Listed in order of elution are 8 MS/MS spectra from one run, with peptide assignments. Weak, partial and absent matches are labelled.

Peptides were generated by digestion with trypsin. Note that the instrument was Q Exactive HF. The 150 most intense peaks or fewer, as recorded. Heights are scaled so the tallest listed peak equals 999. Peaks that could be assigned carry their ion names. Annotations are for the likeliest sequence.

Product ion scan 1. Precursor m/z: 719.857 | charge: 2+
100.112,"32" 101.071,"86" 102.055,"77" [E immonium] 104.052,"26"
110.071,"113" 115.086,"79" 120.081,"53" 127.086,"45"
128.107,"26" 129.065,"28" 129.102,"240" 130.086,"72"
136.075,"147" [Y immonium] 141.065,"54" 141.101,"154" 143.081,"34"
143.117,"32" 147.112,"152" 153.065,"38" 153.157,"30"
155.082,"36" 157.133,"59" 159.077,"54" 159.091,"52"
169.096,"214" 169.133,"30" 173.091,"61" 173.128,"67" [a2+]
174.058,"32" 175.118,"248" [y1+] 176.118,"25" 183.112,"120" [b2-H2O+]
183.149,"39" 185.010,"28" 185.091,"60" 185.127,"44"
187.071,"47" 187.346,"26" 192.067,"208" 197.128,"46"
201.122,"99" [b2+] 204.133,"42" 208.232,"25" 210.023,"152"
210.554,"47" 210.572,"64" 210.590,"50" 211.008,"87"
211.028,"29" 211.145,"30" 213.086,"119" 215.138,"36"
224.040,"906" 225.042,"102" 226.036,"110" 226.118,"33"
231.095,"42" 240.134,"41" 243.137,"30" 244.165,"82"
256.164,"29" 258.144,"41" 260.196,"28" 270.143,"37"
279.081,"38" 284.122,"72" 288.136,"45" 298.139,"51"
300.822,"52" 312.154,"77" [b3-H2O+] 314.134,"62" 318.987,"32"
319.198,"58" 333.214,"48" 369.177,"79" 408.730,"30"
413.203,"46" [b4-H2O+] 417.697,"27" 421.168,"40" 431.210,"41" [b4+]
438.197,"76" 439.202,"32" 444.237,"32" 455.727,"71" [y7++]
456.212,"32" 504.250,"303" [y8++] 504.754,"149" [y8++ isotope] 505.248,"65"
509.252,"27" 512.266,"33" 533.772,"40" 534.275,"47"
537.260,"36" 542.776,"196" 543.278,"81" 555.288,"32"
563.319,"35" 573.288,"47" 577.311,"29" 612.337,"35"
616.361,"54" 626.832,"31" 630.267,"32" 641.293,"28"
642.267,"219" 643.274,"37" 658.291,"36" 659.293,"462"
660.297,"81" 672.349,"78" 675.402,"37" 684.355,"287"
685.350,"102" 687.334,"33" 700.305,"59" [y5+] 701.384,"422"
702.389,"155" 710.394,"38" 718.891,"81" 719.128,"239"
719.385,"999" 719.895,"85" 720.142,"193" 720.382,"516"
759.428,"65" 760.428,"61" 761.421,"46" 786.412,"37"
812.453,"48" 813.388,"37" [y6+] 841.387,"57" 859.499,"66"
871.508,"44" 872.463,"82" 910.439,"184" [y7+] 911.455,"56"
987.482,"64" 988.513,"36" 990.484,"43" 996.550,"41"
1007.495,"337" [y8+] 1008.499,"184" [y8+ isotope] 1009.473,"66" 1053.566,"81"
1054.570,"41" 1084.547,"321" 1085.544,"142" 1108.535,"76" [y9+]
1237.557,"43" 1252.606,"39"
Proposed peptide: VTETPPITC[+71.0371]SYR selected as M+1 90%

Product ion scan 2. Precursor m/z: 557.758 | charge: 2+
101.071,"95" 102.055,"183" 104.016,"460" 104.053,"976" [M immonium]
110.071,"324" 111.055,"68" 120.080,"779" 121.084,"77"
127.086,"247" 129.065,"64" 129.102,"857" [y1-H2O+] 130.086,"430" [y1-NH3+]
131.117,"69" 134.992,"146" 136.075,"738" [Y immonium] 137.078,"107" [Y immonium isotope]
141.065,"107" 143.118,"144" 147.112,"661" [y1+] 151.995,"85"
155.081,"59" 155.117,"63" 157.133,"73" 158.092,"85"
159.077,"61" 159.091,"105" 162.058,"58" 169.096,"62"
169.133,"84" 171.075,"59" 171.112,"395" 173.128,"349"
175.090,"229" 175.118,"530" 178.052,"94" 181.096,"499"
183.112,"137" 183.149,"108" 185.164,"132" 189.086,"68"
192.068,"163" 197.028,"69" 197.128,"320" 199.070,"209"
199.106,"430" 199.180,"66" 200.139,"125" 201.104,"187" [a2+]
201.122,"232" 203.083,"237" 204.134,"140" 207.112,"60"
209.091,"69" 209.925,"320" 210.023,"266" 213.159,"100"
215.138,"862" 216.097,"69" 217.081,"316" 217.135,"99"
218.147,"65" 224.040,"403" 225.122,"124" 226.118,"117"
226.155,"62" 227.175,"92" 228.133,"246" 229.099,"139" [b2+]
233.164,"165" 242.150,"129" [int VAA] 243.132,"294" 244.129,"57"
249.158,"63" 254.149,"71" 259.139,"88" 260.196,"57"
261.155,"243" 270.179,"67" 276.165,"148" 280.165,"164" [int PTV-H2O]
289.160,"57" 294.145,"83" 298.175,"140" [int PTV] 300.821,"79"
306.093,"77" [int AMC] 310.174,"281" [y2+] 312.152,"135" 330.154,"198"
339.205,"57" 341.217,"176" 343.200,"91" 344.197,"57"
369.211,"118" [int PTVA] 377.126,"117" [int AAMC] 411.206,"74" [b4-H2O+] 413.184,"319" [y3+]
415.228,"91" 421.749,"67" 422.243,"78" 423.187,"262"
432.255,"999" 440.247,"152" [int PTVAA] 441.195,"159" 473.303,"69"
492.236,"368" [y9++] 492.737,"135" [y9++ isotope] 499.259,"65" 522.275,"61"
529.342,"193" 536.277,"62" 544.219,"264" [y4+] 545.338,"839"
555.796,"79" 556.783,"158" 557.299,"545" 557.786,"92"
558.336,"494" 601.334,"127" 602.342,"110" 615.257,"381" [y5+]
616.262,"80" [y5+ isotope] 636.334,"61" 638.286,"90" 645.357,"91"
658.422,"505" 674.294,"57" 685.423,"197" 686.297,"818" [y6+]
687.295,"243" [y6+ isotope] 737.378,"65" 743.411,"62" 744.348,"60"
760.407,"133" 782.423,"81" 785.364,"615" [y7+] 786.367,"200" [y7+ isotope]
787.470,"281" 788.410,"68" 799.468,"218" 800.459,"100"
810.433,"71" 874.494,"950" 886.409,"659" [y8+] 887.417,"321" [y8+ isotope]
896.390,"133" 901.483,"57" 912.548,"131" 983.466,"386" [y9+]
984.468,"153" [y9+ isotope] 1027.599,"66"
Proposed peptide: MPTVAAMCYK 90%

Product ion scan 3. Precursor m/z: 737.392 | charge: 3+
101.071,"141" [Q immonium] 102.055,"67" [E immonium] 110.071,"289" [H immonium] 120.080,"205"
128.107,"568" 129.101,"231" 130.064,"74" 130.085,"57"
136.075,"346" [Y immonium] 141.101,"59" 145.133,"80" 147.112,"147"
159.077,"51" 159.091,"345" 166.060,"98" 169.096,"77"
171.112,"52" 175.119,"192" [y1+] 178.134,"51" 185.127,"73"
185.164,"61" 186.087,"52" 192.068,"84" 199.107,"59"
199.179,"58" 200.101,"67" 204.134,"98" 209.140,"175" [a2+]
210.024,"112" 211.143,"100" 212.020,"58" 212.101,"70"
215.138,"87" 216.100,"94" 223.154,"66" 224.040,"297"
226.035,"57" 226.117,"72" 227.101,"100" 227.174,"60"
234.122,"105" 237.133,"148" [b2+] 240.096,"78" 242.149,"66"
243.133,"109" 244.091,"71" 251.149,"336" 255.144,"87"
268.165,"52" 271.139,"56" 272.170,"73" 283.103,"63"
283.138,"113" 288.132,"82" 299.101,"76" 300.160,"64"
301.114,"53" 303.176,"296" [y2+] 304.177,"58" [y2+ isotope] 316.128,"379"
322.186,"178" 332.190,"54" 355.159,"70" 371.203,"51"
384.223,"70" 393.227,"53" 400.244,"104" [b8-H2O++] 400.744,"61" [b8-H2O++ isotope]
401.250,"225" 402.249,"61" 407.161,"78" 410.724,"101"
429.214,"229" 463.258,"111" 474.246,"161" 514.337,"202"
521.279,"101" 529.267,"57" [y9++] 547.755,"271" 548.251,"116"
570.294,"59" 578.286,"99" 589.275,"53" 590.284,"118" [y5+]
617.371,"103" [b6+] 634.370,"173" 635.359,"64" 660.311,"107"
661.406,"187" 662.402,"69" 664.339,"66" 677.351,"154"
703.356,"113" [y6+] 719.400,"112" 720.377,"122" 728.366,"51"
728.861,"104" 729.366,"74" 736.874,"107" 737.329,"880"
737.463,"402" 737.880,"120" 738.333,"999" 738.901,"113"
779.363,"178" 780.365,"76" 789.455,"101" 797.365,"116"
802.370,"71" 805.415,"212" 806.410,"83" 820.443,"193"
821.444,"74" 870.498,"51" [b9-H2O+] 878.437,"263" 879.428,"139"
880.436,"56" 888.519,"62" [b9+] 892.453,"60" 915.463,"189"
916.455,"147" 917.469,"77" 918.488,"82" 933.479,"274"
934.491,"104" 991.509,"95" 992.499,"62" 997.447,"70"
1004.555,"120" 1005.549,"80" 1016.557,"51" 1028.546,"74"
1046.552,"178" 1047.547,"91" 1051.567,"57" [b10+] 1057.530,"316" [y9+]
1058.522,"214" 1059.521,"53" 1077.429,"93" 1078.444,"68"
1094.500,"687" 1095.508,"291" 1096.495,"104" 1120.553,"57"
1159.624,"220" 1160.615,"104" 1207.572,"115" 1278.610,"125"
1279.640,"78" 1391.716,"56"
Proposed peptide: HVPIIGISAYTPEQLTADQR selected as M+1 60%

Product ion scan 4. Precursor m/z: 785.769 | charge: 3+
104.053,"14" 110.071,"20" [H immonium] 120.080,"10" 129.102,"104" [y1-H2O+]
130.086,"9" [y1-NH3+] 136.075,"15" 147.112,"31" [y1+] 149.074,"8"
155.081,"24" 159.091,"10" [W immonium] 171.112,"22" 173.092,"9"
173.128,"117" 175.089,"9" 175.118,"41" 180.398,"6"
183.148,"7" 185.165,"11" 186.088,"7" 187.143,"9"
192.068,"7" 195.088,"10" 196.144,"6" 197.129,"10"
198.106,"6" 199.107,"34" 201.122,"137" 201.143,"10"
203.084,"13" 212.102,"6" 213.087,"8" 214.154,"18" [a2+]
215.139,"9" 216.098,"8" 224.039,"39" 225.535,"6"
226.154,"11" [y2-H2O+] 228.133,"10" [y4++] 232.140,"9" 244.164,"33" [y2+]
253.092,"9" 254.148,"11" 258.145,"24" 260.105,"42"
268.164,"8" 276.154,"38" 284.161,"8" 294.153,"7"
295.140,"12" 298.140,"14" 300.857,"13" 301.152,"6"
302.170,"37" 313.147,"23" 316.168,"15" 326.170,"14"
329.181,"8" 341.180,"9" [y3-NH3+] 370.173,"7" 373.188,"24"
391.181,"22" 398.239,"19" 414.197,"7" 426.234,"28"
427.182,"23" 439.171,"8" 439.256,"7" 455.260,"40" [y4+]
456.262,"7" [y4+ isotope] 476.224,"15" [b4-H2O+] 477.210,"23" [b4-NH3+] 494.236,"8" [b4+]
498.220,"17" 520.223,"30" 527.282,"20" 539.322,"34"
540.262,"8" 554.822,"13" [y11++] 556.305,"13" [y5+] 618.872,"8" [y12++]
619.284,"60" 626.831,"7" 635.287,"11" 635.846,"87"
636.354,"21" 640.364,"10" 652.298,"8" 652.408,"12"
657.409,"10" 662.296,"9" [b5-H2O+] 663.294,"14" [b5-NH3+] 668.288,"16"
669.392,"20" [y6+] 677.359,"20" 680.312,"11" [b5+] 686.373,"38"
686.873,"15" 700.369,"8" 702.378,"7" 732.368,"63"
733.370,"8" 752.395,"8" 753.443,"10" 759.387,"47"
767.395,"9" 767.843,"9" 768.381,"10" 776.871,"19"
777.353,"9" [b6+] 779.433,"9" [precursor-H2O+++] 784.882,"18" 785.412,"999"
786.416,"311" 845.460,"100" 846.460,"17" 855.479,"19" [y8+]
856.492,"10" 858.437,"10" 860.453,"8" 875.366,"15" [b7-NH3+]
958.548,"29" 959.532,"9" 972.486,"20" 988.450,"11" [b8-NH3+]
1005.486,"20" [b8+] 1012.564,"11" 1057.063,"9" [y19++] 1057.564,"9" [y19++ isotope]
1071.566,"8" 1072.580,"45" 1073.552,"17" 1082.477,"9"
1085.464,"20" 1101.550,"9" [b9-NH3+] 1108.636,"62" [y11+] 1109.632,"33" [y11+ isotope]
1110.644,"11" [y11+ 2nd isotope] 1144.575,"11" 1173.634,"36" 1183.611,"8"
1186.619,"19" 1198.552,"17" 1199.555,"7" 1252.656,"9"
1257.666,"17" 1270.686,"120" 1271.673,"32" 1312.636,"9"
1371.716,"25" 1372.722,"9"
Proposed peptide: QIHDWPDLIKPGVSVITPNPK selected as M+1 50% / QIHDWPDLLKPGVSVITPNPK selected as M+1 50%
Leucine and isoleucine cannot be told apart here.

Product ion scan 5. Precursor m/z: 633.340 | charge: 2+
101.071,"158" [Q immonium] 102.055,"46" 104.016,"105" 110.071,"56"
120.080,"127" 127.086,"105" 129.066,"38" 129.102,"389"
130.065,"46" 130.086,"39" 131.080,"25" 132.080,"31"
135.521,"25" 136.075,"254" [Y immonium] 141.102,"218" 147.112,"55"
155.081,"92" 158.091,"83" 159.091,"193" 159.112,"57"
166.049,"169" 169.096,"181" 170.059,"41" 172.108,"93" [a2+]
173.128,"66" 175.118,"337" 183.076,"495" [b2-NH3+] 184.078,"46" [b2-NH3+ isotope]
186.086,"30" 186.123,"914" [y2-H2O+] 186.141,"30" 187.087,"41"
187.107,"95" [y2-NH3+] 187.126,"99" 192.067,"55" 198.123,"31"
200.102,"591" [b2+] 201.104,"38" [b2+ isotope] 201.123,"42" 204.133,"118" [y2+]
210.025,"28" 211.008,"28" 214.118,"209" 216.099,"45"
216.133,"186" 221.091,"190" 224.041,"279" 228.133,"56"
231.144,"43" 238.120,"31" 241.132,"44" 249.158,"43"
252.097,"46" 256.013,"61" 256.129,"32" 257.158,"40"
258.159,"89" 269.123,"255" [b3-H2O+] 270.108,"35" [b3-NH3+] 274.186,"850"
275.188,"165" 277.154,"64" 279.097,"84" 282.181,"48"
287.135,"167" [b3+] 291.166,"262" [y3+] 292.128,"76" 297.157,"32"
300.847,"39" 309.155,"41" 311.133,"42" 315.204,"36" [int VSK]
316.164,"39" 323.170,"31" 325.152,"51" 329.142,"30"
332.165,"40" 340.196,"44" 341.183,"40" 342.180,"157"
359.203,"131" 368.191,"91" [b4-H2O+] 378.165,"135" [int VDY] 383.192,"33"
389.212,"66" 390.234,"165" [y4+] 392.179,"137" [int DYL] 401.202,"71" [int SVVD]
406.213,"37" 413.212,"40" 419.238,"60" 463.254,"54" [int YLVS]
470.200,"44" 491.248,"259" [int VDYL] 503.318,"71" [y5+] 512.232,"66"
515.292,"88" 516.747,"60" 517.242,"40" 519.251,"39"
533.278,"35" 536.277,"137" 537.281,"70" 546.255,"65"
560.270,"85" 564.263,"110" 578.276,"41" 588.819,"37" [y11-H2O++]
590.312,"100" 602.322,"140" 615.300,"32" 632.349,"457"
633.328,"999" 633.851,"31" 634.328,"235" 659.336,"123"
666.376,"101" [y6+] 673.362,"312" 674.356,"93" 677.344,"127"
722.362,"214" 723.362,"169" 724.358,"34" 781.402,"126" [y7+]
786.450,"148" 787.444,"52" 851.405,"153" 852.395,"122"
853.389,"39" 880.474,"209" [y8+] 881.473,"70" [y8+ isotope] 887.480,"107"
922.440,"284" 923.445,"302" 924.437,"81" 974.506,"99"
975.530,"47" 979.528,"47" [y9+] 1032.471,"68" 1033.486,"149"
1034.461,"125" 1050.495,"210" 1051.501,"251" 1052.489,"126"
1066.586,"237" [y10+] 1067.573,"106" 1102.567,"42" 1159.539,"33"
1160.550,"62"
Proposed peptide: AQSVVDYLVSKG 99%

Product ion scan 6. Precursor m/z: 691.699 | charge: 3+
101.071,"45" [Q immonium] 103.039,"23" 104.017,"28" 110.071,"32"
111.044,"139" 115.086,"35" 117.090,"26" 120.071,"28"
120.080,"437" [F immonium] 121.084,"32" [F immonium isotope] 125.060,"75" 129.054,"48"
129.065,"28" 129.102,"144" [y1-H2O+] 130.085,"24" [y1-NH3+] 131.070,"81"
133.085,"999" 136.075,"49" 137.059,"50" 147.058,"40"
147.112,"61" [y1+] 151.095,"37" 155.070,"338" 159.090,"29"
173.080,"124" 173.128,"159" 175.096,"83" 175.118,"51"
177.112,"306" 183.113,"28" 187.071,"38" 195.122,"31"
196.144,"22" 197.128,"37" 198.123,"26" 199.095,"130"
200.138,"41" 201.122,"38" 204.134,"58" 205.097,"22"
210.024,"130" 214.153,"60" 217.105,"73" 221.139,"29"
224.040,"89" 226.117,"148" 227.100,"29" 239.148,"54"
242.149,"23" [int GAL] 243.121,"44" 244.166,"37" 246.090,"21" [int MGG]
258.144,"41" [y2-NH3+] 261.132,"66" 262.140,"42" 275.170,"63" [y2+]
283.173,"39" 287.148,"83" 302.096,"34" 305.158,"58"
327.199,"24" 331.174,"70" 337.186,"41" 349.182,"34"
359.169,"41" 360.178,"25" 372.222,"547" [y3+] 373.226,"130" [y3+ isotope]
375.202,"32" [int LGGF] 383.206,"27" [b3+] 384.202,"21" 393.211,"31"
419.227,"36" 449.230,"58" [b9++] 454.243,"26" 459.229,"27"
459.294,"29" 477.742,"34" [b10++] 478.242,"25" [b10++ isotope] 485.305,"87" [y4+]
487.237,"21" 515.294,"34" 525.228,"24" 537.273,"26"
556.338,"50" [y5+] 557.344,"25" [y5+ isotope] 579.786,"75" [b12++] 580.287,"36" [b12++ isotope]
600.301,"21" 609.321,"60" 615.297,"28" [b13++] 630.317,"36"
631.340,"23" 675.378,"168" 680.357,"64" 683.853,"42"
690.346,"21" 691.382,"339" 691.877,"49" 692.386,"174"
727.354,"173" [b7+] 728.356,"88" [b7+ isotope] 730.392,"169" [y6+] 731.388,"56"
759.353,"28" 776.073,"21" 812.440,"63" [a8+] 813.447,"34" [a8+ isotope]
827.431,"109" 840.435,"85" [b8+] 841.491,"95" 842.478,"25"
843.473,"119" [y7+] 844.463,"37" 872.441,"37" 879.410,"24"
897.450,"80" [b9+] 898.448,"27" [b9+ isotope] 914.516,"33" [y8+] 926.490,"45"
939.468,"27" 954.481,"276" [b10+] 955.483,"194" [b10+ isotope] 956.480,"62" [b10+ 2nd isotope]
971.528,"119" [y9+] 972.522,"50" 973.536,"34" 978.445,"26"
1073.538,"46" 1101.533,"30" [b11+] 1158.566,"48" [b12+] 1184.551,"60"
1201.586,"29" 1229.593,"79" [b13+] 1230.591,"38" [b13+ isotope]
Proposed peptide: RPEVMGGLGGFGALC[+71.0371]ALPQK selected as M+1 90%

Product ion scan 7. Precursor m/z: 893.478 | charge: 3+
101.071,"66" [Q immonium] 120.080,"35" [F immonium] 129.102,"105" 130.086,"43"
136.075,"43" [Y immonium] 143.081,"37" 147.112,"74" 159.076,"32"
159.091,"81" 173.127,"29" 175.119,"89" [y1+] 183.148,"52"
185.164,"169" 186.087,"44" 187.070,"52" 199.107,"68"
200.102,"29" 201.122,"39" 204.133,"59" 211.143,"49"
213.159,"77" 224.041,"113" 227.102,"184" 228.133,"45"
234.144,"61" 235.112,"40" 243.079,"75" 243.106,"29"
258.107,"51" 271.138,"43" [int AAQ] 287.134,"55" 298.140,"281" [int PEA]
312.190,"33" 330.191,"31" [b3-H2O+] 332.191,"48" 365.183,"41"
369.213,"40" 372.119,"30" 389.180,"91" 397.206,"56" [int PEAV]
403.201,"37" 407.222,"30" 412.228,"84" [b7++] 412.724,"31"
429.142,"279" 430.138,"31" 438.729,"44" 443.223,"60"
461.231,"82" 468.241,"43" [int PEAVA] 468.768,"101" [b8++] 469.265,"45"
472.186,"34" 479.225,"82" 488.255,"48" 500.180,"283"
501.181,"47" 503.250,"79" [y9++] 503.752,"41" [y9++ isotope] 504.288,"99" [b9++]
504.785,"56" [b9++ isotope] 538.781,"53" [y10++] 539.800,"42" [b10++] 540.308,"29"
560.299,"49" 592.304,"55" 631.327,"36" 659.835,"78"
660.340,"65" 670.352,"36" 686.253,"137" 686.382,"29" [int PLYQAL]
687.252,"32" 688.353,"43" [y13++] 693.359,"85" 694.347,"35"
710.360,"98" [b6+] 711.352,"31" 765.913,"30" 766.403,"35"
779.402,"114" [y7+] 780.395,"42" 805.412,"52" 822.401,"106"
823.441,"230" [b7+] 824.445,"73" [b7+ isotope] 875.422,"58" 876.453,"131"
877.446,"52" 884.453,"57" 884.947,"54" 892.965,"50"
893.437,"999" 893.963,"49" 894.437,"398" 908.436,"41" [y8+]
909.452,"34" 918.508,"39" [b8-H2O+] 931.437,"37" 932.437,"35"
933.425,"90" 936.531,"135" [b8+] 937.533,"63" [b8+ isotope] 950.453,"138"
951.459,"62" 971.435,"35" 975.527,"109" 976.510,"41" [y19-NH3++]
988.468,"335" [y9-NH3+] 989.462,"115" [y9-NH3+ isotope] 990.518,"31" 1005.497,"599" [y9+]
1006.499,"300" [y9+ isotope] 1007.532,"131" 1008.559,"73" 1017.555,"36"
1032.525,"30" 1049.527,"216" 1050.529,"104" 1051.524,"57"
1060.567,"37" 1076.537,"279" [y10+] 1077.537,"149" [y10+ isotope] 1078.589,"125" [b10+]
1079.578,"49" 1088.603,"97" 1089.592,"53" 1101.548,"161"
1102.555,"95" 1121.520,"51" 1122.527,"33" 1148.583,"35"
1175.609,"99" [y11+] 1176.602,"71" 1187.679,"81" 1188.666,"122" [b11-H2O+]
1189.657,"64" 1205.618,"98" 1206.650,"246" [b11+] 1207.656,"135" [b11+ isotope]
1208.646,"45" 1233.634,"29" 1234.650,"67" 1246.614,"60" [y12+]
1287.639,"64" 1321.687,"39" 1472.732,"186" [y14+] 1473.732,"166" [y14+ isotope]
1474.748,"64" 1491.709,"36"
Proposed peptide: HPLYQALIAAQPEAVAPEGSEFLAR 90%

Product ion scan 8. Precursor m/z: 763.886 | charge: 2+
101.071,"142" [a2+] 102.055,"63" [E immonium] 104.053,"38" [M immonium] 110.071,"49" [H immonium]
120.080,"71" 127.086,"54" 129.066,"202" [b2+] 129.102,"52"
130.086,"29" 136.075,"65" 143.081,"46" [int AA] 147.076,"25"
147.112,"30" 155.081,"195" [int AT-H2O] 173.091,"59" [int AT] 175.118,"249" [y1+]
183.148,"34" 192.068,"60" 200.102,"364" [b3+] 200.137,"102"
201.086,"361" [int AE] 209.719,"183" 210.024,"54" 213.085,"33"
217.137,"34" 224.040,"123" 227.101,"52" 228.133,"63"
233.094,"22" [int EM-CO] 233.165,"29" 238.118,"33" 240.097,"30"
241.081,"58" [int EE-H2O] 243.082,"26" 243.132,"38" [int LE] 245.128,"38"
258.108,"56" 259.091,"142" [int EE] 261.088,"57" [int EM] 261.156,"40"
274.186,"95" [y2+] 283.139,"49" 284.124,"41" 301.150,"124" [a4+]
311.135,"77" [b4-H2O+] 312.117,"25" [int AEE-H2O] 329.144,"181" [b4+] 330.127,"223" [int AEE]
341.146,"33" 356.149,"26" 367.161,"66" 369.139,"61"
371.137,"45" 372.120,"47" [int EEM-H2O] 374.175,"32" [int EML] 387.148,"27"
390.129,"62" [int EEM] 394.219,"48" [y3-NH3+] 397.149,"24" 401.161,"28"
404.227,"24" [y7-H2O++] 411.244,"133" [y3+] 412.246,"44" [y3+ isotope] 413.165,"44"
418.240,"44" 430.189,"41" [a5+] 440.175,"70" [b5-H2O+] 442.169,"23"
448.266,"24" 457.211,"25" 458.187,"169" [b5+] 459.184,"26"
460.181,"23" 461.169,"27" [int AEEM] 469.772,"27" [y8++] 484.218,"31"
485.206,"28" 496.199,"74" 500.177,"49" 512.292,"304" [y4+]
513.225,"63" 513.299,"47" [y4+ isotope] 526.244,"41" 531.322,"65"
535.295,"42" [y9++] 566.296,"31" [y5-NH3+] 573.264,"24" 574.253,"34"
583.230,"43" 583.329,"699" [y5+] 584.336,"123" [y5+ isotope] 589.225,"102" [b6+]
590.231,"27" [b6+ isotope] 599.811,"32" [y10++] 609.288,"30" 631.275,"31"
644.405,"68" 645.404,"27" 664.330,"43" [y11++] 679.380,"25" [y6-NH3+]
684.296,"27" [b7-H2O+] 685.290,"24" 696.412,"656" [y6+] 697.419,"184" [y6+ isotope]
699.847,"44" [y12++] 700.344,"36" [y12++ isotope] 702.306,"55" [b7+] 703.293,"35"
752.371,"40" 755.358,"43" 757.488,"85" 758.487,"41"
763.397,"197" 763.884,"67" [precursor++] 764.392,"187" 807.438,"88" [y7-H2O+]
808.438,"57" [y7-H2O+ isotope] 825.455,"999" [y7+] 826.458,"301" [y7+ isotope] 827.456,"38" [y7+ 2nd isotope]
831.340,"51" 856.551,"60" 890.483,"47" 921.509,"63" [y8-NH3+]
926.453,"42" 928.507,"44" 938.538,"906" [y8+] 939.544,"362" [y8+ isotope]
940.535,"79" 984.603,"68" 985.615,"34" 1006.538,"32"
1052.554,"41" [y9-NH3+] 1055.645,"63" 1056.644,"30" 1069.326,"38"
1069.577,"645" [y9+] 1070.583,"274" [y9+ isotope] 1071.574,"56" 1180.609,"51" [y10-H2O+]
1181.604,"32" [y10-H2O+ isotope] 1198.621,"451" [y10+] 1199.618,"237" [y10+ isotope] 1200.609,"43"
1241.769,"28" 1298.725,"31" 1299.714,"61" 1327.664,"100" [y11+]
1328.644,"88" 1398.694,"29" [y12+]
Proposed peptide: GAAEEMLEIATHVR 75%